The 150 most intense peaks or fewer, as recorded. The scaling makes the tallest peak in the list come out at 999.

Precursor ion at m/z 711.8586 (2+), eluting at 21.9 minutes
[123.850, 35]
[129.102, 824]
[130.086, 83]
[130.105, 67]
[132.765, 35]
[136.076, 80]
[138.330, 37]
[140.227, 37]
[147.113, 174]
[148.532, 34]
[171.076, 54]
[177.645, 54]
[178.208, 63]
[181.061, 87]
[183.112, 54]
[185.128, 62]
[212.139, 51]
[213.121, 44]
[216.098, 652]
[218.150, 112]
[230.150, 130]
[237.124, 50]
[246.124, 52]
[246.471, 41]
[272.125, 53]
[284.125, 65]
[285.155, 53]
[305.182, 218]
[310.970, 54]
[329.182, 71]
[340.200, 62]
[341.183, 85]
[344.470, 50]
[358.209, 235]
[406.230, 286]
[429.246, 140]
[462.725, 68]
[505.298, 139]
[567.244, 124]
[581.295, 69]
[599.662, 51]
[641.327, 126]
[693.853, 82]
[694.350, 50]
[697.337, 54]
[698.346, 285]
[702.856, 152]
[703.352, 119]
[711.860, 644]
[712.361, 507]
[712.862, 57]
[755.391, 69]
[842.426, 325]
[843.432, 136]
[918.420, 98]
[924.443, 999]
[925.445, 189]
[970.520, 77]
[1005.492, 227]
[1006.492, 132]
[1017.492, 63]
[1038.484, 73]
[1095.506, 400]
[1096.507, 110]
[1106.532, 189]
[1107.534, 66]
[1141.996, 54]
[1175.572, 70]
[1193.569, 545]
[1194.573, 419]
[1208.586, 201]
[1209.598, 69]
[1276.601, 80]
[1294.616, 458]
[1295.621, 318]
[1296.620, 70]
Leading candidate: KTSTYSSYVTSAK (0.99)
Molecular formula: C62H99N15O23
Error: -0.8 ppm
Matched intensity: 57%
Backbone bonds with an ion: 11 of 12
From protein: Hypothetical lipoprotein (Fjoh_3180, A5FF18)
Residues: 177-189
Interpreted peaks: {"147.113": "y1", "218.150": "y2", "305.182": "y3", "406.230": "y4", "505.298": "y5", "755.391": "y7", "842.426": "y8", "1005.492": "y9", "1106.532": "y10", "1193.569": "y11", "1294.616": "y12", "230.150": "b2", "581.295": "b5", "918.420": "b8", "1017.492": "b9", "1276.601": "b12", "129.102": "y1-H2O", "130.086": "y1-NH3", "212.139": "b2-H2O", "213.121": "b2-NH3", "702.856": "p-H2O++", "711.860": "p++", "136.076": "imm Y", "130.105": "y1-H2O 13C", "703.352": "p-H2O++ 13C", "712.361": "p++ 13C", "712.862": "p++ 13C2", "843.432": "y8 13C", "1006.492": "y9 13C", "1107.534": "y10 13C", "1194.573": "y11 13C", "1295.621": "y12 13C", "1296.620": "y12 13C2"}

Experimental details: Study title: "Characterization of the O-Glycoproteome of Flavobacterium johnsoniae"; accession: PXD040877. Sample origin: Flavobacterium johnsoniae UW101. Sample conditions: strain: UW101; extract: SDS-PAGE gel bands, trypsin digest. Cleaved with trypsin. MS used: Orbitrap Fusion Lumos.